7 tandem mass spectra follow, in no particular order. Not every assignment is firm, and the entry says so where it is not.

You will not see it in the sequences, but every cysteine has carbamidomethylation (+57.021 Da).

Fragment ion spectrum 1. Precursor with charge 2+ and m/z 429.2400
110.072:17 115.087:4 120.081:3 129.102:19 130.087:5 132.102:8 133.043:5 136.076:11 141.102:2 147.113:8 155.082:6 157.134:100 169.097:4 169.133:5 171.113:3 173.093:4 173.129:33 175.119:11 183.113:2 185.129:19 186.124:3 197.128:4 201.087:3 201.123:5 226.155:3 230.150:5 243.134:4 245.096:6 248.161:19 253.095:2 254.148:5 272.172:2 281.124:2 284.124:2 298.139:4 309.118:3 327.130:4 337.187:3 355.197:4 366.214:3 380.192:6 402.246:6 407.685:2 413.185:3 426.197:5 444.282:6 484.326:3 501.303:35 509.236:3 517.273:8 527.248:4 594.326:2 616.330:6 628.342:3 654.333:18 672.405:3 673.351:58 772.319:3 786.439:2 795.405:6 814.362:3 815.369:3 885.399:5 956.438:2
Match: ALGN(deam)GPVTK
Confidence: 99%
Runners-up: none in contention
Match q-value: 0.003
Identified fragments:
a2: 157.13
y7: 673.35
y5: 501.30
int. VT-CO: 173.13
y2: 248.16
b2: 185.13
y1-H2O: 129.10
y1: 147.11
y6: 616.33
int. GP: 155.08
y4: 444.28
y2-H2O: 230.15
int. PV-CO: 169.13
y1-NH3: 130.09
int. GPV: 254.15
int. VT: 201.12
int. PV: 197.13
int. GPVT: 355.20
int. GN(deam)GP: 327.13
int. LG: 171.11
y8: 786.44
int. VT-H2O: 183.11

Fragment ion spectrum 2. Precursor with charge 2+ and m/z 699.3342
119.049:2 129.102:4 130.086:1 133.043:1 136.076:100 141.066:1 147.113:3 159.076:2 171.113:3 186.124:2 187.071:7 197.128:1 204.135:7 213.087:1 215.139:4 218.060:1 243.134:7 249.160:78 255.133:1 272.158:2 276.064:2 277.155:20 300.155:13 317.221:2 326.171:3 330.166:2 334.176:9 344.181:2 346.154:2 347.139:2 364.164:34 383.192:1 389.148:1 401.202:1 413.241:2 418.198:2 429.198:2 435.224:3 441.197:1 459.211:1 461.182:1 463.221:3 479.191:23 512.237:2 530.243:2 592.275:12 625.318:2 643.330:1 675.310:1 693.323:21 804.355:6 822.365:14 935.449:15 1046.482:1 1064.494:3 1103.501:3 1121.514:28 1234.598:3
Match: YLGELETLDCGK
Confidence: 99%
Runners-up: none in contention
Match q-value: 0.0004
Identified fragments:
Imm-Y: 136.08
a2: 249.16
y3: 364.16
y10: 1121.51
y4: 479.19
y6: 693.32
b2: 277.16
y8: 935.45
y7: 822.37
int. LGE: 300.16
y5: 592.28
b3: 334.18
y2: 204.14
int. GE: 187.07
int. EL: 243.13
y7-H2O: 804.36
y1-H2O: 129.10
int. TL: 215.14
int. LG: 171.11
b4: 463.22
y10-H2O: 1103.50
a4: 435.22
y1: 147.11
int. LET-H2O: 326.17
y11: 1234.60
y9: 1064.49
int. LET: 344.18
int. GELE: 429.20
int. TLD: 330.17
y3-NH3: 347.14
int. GE-CO: 159.08
y3-H2O: 346.15
y2-H2O: 186.12
int. LGEL: 413.24
int. DC: 276.06
y4-H2O: 461.18
y1-NH3: 130.09
int. TL-H2O: 197.13
y9-H2O: 1046.48
Imm-C(cam): 133.04
y6-H2O: 675.31
int. ETLD: 459.21
int. CG: 218.06
int. LDC: 389.15

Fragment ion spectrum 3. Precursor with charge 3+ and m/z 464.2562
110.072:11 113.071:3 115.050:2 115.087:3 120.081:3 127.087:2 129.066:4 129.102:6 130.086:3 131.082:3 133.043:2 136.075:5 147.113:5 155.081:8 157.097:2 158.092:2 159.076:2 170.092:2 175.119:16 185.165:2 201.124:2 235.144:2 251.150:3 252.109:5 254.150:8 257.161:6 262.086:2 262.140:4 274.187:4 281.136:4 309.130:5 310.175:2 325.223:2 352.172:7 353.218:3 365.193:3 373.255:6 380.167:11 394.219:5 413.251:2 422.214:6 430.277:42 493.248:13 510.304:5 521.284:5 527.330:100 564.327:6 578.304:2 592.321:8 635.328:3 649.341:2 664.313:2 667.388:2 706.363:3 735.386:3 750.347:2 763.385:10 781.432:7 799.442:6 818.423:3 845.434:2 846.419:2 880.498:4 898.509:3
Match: AGGGHLVGGGTPGVVR
Confidence: 99%
Runners-up: none in contention
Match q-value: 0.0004
Identified fragments:
y5: 527.33
y4: 430.28
y1: 175.12
b6: 493.25
b5: 380.17
Imm-H: 110.07
b10: 763.39
b7: 592.32
int. PGV: 254.15
int. PG: 155.08
a5: 352.17
y9-H2O: 781.43
int. VG-CO: 129.10
a7: 564.33
y9: 799.44
y2-NH3: 257.16
y3: 373.26
int. GGGH: 309.13
int. GGH: 252.11
y5-NH3: 510.30
y2: 274.19
b2: 129.07
y10-H2O: 880.50
int. GGHL: 365.19
a10: 735.39
y10: 898.51
int. GT-CO: 131.08
b9: 706.36
int. HL: 251.15
int. PGVV: 353.22
a3: 158.09
int. GG: 115.05
y7-H2O: 667.39
b8: 649.34
int. PG-CO: 127.09
y4-NH3: 413.25
int. GT: 159.08
int. VG: 157.10
b11-H2O: 846.42

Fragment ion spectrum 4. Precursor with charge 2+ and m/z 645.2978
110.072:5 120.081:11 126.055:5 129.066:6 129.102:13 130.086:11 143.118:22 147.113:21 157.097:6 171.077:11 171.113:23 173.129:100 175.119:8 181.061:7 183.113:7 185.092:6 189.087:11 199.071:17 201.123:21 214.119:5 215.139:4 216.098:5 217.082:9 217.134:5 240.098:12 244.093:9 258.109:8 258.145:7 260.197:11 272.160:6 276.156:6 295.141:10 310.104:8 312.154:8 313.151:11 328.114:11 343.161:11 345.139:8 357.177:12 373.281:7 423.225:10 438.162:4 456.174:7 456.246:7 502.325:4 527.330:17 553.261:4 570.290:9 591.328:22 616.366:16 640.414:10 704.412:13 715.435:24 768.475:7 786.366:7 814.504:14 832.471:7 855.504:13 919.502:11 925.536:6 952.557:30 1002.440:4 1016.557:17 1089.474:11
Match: SLSTDTDFFEK
Confidence: 99%
Runners-up: none in contention
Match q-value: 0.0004 | Cleavage: one end was not made by the enzyme
Identified fragments:
a2: 173.13
b2: 201.12
y1: 147.11
y1-H2O: 129.10
y5 2+: 343.16
Imm-F: 120.08
y9: 1089.47
y1-NH3: 130.09
y3: 423.23
y4: 570.29
y6: 786.37
b2-H2O: 183.11
y2-H2O: 258.15
y2: 276.16
y4-NH3: 553.26
y8: 1002.44

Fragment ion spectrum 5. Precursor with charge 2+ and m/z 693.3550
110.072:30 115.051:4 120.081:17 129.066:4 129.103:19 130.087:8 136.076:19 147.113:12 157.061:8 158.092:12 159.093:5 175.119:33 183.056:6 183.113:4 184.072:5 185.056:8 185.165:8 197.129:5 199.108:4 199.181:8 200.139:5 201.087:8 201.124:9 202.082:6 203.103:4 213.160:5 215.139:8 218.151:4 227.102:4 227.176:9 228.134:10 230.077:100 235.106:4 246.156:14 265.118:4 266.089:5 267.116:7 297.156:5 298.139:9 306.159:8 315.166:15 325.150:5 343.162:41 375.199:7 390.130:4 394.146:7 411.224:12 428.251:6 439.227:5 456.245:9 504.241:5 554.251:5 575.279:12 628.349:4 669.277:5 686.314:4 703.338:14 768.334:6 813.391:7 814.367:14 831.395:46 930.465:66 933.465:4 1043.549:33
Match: NN(deam)LLVQQAEEAR
Confidence: 70%
Runners-up: N(deam)NLLVQQAEEAR (25%)
Identified fragments for the first candidate:
b2: 230.08
y8: 930.47
y7: 831.40
b3: 343.16
y9: 1043.55
y1: 175.12
a3: 315.17
y6: 703.34
y2: 246.16
y7-NH3: 814.37
y1-NH3: 158.09
y5: 575.28
int. VQ: 228.13
int. LL: 227.18
b4: 456.25
int. LL-CO: 199.18
int. LV-CO: 185.17
int. AE: 201.09
y7-H2O: 813.39
y3: 375.20
a2: 202.08
a4: 428.25
int. VQ-CO: 200.14
y4: 504.24
b3-H2O: 325.15
int. LV: 213.16
y6-NH3: 686.31

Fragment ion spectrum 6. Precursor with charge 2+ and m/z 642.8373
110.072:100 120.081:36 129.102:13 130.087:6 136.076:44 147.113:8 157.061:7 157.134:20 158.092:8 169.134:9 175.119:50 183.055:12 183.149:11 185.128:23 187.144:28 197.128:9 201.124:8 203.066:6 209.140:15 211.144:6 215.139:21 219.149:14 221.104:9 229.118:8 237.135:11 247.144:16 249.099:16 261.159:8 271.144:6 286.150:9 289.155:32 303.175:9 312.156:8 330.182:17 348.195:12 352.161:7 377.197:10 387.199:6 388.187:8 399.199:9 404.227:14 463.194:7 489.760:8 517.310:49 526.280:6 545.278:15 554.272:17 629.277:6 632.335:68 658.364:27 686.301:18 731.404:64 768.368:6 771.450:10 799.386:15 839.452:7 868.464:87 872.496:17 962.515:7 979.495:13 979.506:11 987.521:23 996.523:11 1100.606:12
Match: (fo)-FLQHVDITQR
Confidence: 85%
Runners-up: none in contention
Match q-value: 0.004 | Protein match: Prefoldin subunit 1 (LOC118270405, A0A9R0D6I0)
Identified fragments:
Imm-H: 110.07
y7: 868.46
y5: 632.34
y6: 731.40
y1: 175.12
y4: 517.31
Imm-F: 120.08
b2: 289.16
int. IT-CO: 187.14
int. IT: 215.14
b4: 554.27
int. HV-CO: 209.14
y3: 404.23
y8-NH3: 979.50
int. HV: 237.14
y8: 996.52
y2-NH3: 286.15
y2: 303.18
int. IT-H2O: 197.13
b3-H2O: 399.20
y1-NH3: 158.09
int. DI-CO: 201.12
y8-H2O 2+: 489.76
a2: 261.16
int. DI: 229.12
int. HVD: 352.16
b6: 768.37
a4: 526.28
b2-H2O: 271.14
y3-NH3: 387.20

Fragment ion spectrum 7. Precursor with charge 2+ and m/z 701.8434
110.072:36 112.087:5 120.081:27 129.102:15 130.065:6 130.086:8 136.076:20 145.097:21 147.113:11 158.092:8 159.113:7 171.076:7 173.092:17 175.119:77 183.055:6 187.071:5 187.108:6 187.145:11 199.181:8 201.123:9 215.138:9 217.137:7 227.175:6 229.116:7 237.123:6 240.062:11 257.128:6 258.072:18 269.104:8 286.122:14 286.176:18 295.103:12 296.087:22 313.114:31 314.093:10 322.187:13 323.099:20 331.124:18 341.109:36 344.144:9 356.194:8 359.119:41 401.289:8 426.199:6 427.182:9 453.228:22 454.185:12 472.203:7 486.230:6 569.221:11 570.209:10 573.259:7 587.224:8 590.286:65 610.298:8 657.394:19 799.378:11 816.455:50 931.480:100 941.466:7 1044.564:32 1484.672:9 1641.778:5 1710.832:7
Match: (fo)-DNTIDLLHMFR
Confidence: 85%
Runners-up: none in contention
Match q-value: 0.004
Identified fragments:
y7: 931.48
y1: 175.12
y4: 590.29
y6: 816.46
b3: 359.12
Imm-H: 110.07
b3-H2O: 341.11
y8: 1044.56
Imm-F: 120.08
y3: 453.23
a3: 331.12
b2: 258.07
y2: 322.19
b2-H2O: 240.06
int. TI-CO: 187.15
b5-H2O: 569.22
b5-NH3: 570.21
int. TI: 215.14
int. ID-CO: 201.12
y1-NH3: 158.09
b5: 587.22
int. LL-CO: 199.18
int. HM: 269.10
b4: 472.20
int. ID: 229.12
y4-NH3: 573.26
int. LL: 227.18
Imm-R-NH3: 112.09

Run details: Species listed for the study: Spodoptera frugiperda and Trichoplusia ni. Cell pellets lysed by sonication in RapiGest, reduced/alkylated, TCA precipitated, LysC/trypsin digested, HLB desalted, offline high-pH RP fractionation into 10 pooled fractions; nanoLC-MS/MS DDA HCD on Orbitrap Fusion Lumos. Proteins were digested with trypsin. The software merged each recognised isotope cluster into one peak at charge 1.